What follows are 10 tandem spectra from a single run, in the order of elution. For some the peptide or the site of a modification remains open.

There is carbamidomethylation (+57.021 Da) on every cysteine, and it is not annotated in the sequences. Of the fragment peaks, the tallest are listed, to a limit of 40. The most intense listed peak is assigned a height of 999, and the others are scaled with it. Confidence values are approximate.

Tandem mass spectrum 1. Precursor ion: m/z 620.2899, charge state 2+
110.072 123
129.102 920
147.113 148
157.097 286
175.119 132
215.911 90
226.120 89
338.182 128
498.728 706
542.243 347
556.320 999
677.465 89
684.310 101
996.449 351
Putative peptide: no reliable match

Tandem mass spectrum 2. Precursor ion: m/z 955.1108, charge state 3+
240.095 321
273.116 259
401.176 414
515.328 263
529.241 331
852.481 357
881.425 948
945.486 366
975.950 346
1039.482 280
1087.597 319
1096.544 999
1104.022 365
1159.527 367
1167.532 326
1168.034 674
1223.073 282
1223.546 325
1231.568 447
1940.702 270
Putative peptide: no reliable match

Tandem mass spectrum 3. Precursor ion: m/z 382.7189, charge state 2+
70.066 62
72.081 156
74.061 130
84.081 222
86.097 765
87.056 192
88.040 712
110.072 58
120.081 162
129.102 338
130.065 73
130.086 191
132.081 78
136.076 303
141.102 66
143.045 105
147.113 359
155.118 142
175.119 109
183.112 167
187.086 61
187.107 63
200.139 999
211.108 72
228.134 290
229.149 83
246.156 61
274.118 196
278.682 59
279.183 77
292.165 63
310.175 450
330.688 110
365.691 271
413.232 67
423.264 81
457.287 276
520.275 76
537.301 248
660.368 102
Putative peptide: none found

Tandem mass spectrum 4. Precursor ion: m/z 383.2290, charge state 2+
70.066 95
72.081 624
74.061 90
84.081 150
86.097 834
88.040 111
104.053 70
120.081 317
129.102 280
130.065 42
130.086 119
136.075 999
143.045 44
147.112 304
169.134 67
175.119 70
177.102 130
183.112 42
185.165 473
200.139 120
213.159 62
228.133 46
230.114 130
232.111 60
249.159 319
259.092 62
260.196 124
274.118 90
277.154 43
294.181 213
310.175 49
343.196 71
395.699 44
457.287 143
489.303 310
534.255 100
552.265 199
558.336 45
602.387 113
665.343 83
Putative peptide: no confident match

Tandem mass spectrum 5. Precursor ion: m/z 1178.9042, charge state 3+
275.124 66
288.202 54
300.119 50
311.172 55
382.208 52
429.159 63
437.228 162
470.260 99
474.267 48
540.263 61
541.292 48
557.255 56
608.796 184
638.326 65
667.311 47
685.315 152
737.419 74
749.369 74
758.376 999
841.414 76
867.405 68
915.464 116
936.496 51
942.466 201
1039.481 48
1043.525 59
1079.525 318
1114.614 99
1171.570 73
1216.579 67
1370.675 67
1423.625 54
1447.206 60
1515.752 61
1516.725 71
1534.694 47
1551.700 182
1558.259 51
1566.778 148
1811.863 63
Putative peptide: unknown

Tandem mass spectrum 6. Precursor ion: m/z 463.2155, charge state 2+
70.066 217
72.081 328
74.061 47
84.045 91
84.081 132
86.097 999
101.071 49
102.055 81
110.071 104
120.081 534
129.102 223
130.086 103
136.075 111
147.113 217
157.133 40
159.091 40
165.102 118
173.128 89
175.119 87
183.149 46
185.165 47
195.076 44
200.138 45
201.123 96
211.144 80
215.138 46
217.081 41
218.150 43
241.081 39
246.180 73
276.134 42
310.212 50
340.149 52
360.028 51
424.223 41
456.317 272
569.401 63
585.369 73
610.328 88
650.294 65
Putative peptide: no reliable match

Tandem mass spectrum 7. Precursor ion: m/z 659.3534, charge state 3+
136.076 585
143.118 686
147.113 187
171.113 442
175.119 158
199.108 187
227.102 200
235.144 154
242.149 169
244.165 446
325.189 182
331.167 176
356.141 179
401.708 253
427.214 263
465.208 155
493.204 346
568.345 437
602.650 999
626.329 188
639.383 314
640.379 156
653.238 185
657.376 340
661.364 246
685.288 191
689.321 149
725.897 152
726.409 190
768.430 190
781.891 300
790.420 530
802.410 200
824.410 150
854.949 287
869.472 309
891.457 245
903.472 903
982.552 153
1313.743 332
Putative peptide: unidentified

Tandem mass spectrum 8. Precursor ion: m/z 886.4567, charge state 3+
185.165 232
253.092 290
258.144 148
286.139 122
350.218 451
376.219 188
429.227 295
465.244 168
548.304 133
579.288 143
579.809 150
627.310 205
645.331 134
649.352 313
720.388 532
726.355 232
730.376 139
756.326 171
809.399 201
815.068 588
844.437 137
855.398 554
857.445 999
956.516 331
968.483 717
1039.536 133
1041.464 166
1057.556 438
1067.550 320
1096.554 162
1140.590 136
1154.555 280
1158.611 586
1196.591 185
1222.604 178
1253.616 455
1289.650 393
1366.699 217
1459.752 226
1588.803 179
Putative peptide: unidentified
Seems to contain ions of: VIHDNFEIVEGLMTTVHATTATQK, charge 3, m/z 885.79; its peaks: b3 350.218, y3 376.219, b4 465.244, y5 548.304, b5 579.288, y6 649.352, y7 720.388, b6 726.355, b7 855.398, y8 857.445, y9 956.516, b8 968.483, b9 1067.550, y11 1158.611, b10 1196.591, b11 1253.616, y12 1289.650, b12 1366.699, y14 1459.752, y15 1588.803

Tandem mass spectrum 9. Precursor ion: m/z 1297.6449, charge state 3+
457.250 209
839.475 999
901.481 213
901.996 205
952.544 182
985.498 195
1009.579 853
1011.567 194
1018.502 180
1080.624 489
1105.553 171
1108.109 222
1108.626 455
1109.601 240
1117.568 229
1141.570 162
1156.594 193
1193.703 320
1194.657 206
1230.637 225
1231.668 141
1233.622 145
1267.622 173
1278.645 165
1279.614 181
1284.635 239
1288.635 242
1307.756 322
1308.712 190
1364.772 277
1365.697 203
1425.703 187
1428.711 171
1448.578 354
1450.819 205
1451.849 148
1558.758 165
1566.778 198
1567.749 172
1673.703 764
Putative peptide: no confident match

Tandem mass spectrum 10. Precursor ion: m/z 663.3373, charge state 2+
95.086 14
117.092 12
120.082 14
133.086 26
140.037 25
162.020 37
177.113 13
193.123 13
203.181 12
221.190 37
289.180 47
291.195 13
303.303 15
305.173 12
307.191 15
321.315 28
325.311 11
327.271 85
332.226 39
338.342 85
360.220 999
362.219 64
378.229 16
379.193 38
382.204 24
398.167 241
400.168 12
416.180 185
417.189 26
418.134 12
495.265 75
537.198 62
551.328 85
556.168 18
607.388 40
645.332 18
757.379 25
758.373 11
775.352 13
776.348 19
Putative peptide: no reliable match

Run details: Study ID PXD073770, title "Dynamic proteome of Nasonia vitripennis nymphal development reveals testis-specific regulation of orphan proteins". This sample is of Nasonia vitripennis origin. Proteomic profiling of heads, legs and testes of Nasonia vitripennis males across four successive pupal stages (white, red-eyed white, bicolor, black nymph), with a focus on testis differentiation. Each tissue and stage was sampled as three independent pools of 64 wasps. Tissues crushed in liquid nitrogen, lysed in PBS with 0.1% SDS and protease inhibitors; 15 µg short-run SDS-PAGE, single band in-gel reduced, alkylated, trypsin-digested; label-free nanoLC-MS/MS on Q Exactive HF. The peptides come from proteins digested with trypsin. Instrument of acquisition: Q Exactive HF.